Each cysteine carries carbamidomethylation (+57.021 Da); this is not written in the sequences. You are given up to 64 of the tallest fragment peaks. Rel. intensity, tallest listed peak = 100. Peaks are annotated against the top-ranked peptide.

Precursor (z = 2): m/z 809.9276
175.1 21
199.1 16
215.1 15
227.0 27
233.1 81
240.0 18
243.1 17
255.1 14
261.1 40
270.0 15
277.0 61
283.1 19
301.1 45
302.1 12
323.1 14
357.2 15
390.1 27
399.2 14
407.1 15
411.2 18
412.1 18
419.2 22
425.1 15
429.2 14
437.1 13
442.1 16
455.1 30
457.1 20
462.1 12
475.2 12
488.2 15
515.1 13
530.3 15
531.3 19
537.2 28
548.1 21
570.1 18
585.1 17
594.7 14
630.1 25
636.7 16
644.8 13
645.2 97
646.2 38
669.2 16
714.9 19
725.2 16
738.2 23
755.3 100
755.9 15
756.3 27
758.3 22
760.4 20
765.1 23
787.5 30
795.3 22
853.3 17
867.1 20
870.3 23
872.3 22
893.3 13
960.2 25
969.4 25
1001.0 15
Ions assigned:
- 233.1: a2
- 243.1: b2-H2O
- 261.1: b2
- 283.1: y3-H2O
- 301.1: y3
- 390.1: b3-H2O
- 429.2: y4
- 530.3: y5
- 537.2: b4
- 755.3: y7
- 853.3: y8-NH3
- 870.3: y8
- 969.4: y9
Assignment: FIFELVDPQTQPGK
Confidence in the match: confident
Formula: C76H115N17O22; Theoretical neutral mass: 1617.8403 Da; Precursor error: +0.2 ppm; Explained intensity: 30%; Bonds covered: 8 of 13; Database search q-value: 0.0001; From protein: Uncharacterized protein (Tery_2807, Q110U1); Location: 156-169; Neutral mass: 1617.841 Da

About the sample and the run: Taxonomy: Trichodesmium erythraeum IMS101. The sample: strain: IMS101. Digest: trypsin. Acquisition was done on Orbitrap Fusion. Low-resolution MS/MS; allow 0.5 m/z on fragment masses.